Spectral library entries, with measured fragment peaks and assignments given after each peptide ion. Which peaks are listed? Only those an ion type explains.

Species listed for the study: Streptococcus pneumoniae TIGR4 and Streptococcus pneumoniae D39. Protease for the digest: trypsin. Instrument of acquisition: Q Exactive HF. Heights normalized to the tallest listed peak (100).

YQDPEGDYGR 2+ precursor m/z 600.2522
908.380[8] "y8+"
793.345[66] "y7+"
696.306[7] "y6+"
567.253[19] "y5+"
407.154[6] "b3+"
395.202[31] "y3+"
292.124[11] "b2+"
275.098[6] "b2-NH3+"
244.092[11] "QD internal"
175.117[8] "y1+"
136.075[100] "imm(Y)"
Certainty: very high